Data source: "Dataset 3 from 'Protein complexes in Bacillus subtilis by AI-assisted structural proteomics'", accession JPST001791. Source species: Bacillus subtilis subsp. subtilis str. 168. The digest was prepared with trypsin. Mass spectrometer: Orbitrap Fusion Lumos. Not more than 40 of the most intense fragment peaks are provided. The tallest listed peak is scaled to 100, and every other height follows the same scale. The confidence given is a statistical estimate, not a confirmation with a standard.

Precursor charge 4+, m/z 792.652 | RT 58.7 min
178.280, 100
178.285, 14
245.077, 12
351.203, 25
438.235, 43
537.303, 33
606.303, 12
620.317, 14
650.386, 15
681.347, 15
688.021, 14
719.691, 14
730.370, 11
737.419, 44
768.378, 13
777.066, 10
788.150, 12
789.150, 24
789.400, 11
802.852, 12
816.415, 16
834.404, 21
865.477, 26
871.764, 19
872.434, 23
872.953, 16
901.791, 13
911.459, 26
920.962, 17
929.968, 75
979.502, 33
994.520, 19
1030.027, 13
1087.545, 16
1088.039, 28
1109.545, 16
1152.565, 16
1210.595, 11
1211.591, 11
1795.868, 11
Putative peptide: ELAAAHNVSDSIHITALDVTDEQSIVSFGK (confidence 90%)
PTMs: none; Theoretical neutral mass: 3166.5782 Da; Explained intensity: 54%; Backbone bonds with an ion: 10 of 29; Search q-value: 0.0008; Source protein: Uncharacterized oxidoreductase YusZ (yusZ, P37959); Precursor neutral mass: 3166.579 Da; Residues whose order the peaks leave open: E1-D18, F28-K30
Fragment annotation: 245.077 -> DE internal | 351.203 -> y3 | 438.235 -> y4 | 537.303 -> y5 | 620.317 -> b18 3+ | 650.386 -> y6 | 737.419 -> y7 | 768.378 -> b22 3+ | 788.150 -> precursor-H2O 4+ | 865.477 -> y8 | 920.962 -> b18-H2O 2+ | 929.968 -> b18 2+ | 979.502 -> b19 2+ | 994.520 -> y9 | 1030.027 -> b20 2+ | 1087.545 -> b21 2+ | 1088.039 -> b21 2+ isotope | 1109.545 -> y10 | 1210.595 -> y11 | 1211.591 -> y11 isotope